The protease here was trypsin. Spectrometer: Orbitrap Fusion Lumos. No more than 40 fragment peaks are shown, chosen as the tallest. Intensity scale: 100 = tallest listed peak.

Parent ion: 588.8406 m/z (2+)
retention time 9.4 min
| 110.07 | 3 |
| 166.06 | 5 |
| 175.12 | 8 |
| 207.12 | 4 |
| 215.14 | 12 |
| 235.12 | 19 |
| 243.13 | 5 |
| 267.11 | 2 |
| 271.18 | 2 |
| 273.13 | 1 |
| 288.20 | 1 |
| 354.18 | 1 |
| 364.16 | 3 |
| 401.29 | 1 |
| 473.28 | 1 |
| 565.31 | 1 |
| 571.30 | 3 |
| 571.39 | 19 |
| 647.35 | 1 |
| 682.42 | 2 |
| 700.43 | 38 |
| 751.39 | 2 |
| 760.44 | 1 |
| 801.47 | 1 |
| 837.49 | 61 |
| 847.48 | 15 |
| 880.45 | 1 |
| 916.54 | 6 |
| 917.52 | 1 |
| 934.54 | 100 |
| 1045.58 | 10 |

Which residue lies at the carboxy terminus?
R, arginine.

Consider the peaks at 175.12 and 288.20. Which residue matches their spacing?
The spacing comes out at 113.08. That corresponds to leucine or isoleucine (L/I), residue mass 113.08.

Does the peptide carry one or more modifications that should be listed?
The answer is no.

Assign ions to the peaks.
{"y1": 175.12, "y2": 288.20, "y3": 401.29, "y5": 571.39, "y6": 700.43, "y7": 837.49, "y8": 934.54, "b2": 243.13, "y2-NH3": 271.18, "y6-H2O": 682.42, "y8-H2O": 916.54, "y8-NH3": 917.52, "y9-H2O": 1045.58, "a2": 215.14, "int PH-CO": 207.12, "int PH": 235.12, "int HE": 267.11, "int EPH": 364.16, "int PHEGLL": 647.35, "imm. H": 110.07}

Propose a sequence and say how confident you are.
LEPHEGLLLR (confidence 99%)

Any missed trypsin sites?
No missed cleavages.

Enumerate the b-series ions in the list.
b2.

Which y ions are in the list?
y1, y2, y3, y5, y6, y7 and y8.

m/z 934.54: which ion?
Peak at m/z 934.54, assigned y8: the last 8 residues (PHEGLLLR), charge 1+.